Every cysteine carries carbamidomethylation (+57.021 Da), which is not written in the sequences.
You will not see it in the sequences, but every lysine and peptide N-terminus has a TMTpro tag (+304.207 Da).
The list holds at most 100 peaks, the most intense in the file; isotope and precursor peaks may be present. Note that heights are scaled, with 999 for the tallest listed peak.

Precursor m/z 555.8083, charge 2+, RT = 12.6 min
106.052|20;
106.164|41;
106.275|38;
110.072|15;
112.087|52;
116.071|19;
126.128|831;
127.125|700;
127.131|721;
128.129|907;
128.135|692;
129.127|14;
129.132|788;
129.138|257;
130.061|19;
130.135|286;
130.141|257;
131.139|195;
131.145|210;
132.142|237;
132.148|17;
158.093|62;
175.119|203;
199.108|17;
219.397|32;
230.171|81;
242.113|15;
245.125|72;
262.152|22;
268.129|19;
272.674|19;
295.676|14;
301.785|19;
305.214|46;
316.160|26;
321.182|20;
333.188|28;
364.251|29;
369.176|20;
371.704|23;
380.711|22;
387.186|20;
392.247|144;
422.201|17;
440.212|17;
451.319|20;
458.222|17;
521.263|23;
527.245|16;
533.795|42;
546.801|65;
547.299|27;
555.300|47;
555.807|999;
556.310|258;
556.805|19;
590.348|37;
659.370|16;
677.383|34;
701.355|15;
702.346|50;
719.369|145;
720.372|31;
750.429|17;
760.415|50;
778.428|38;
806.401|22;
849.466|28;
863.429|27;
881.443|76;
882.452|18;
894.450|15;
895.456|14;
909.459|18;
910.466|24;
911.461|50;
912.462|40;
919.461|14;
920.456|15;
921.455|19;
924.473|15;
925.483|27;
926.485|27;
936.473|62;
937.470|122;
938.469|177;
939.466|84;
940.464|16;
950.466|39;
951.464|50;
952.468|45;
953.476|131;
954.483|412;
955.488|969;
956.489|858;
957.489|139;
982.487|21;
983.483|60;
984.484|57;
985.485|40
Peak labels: 175.119 y1 +R, 262.152 y2 +S, 333.188 y3 +A, 521.263 y5 +ST, 719.369 y7 +PT, 392.247 b1 +S, 590.348 b3 +PT, 677.383 b4 +S, 778.428 b5 +T, 849.466 b6 +A, 158.093 y1-NH3, 245.125 y2-NH3, 316.160 y3-NH3, 701.355 y7-H2O, 702.346 y7-NH3, 659.370 b4-H2O, 760.415 b5-H2O, 364.251 a1, 750.429 a5, 546.801 precursor-H2O²⁺, 555.807 precursor²⁺, 387.186 internal-PTST, 458.222 internal-PTSTA, 112.087 imm. R-NH3, 305.214 cleaved tag, 126.128 tag reporter, 127.125 tag reporter, 127.131 tag reporter, 128.129 tag reporter, 128.135 tag reporter, 129.127 tag reporter, 129.132 tag reporter, 129.138 tag reporter, 130.135 tag reporter, 130.141 tag reporter, 131.139 tag reporter, 131.145 tag reporter, 132.142 tag reporter, 132.148 tag reporter, 547.299 precursor-H2O²⁺+i, 556.310 precursor²⁺+i, 720.372 y7+i
Hits:
1. SPTSTASR, high, 99%
Mods: only the fixed ones | Formula: C39[13C]7H80N12[15N]2O17 | Calculated monoisotopic mass: 1109.6001 Da | Precursor mass error: +1.7 ppm

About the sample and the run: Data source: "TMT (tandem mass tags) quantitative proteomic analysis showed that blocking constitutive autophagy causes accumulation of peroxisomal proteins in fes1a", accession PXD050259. Taxon: Arabidopsis thaliana. Sample details: material: seedlings; medium: MS solid medium. Enzymatic digestion was performed using trypsin. Measured on Q Exactive HF (HCD).